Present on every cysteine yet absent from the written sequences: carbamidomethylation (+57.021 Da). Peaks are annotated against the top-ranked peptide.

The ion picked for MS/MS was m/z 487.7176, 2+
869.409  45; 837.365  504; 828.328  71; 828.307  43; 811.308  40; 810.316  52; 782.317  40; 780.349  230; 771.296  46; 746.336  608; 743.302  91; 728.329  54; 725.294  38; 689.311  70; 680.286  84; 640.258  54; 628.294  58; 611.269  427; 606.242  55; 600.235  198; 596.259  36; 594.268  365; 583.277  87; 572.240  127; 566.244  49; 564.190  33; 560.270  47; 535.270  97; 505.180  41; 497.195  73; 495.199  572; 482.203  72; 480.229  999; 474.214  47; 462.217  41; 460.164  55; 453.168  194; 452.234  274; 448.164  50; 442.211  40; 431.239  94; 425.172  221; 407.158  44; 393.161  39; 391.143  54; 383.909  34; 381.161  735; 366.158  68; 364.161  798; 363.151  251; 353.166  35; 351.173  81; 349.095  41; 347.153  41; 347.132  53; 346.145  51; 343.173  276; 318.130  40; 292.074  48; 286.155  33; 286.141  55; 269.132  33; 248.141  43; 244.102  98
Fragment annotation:
- 364.161: y3+ +CGK
- 495.199: y4+ +M
- 594.268: y5+ +V
- 780.349: y6+ +W
- 837.365: y7+ +G
- 381.161: b3+ +HGW
- 480.229: b4+ +V
- 611.269: b5+ +M
- 771.296: b6+ +C
- 828.328: b7+ +G
- 347.132: y3-NH3+
- 363.151: b3-H2O+
- 462.217: b4-H2O+
- 810.316: b7-H2O+
- 353.166: a3+
- 452.234: a4+
- 583.277: a5+
- 743.302: a6+
- 292.074: int(MC)
- 343.173: int(GWV)
- 349.095: int(MCG)
- 391.143: int(VMC)
- 448.164: int(VMCG)
- 474.214: int(GWVM)
Sequence: HGWVMCGK
Est. probability: 99%
Alternatives: none in contention
Modified residues: only the fixed ones
Calculated monoisotopic mass: 973.4262 Da
Cleavages seen: 7 of 7
Measured neutral mass: 973.421 Da
Peptide ends: one end was not made by the enzyme

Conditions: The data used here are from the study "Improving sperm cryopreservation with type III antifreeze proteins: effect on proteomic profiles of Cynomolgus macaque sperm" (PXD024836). The sample: organism: Macaca fascicularis; material: sperm. Digestion was done with trypsin. Instrument of acquisition: timsTOF Pro.